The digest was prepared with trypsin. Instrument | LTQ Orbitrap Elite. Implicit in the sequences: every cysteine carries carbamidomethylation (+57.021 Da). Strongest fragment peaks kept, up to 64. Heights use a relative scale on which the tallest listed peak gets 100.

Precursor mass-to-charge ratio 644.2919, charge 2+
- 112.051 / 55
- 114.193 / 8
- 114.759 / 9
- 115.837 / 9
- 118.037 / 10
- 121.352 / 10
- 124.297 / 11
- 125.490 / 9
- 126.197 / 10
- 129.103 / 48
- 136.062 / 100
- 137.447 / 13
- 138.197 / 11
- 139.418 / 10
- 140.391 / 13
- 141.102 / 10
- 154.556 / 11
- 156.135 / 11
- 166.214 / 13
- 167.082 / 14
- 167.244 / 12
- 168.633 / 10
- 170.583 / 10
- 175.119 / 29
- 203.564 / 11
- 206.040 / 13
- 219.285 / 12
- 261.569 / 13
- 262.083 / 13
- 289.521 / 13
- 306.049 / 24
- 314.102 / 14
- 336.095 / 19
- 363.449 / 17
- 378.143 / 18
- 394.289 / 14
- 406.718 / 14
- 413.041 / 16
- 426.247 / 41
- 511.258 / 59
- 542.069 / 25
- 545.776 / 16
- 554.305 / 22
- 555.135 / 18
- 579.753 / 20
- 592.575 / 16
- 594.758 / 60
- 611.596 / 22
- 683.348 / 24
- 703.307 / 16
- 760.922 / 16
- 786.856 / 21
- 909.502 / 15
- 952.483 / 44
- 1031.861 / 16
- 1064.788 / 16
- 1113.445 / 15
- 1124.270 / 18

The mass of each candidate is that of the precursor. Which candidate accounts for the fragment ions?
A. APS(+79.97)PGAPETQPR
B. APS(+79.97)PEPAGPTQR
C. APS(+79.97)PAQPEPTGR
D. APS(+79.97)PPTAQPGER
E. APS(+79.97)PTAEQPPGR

Option E: APS(+79.97)PTAEQPPGR.

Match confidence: 0.99
Identified fragments:
  141.10 a2
  175.12 y1
  336.10 b3
  426.25 y4
  511.26 y10-H3PO4++
  554.31 y5
  683.35 y6
  952.48 y9